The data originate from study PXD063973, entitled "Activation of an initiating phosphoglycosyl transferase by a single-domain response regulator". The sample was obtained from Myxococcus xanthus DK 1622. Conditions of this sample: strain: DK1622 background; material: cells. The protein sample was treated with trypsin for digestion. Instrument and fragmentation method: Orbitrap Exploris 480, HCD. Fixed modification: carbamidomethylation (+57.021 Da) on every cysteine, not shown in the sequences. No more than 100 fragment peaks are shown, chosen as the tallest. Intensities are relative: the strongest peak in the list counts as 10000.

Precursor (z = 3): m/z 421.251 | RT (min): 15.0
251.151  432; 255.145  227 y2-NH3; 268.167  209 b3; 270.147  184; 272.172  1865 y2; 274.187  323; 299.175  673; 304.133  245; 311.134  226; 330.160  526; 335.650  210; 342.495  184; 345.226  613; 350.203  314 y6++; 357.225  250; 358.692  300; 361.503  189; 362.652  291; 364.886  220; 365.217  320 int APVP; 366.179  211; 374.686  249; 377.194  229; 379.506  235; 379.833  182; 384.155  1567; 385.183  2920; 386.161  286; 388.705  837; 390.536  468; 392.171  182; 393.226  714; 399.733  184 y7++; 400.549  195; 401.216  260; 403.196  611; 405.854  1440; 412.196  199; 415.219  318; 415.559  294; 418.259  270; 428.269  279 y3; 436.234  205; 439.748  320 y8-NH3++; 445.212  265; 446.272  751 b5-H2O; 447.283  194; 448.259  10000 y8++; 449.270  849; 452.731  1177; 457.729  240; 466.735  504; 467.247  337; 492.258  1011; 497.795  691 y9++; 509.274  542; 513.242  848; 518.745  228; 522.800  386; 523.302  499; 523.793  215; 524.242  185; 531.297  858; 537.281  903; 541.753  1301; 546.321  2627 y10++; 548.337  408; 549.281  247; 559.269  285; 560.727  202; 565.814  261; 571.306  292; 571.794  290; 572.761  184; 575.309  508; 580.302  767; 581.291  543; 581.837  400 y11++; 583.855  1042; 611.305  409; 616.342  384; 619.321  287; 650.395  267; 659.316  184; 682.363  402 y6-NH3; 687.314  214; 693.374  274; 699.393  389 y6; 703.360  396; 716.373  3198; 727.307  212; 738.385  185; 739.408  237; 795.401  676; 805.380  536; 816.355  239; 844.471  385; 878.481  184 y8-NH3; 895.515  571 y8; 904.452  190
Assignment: VAPVPVAAERPR [high]
Formula: C56H96N18O15
Calculated monoisotopic mass: 1260.7303 Da
Share of listed intensity explained: 33%
From protein: Stringent starvation protein B (MXAN_2058, Q1DAN6)
Position in protein: 122-133
Species: Myxococcus xanthus